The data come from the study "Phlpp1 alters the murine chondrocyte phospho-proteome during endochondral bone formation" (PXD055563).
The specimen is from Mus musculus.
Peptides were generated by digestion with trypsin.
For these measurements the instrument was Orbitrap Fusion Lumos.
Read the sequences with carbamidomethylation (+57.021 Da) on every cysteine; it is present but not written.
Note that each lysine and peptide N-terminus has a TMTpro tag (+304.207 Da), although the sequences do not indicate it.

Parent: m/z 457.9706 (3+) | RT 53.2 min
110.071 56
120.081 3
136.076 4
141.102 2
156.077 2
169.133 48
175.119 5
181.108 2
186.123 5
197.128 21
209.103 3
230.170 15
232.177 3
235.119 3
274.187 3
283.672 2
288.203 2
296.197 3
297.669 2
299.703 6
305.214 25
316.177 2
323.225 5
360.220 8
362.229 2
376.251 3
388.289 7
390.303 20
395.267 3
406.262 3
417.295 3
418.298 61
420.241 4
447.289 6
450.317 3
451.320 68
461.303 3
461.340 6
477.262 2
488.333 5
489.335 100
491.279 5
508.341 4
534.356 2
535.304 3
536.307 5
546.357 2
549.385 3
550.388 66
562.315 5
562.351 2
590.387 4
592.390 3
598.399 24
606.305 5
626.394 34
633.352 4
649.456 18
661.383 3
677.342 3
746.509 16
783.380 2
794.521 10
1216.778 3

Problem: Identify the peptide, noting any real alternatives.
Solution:
1. IAHPVVK | very high, 99%

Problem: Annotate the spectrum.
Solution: 110.071 is immonium H; 169.133 is int. PV-CO; 181.108 is int. AH-CO; 197.128 is int. PV; 209.103 is int. AH; 235.119 is int. HP; 296.197 is int. PVV; 305.214 is tag ion; 362.229 is b(4)^2; 390.303 is a(1); 418.298 is b(1); 451.320 is y(1); 461.340 is a(2); 489.335 is b(2); 550.388 is y(2); 598.399 is a(3); 626.394 is b(3); 649.456 is y(3); 746.509 is y(4)

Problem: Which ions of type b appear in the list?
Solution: b1, b2, b3 and b4.

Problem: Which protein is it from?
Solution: Protein FAM76A (Fam76a, Q922G2), residues 31 to 37.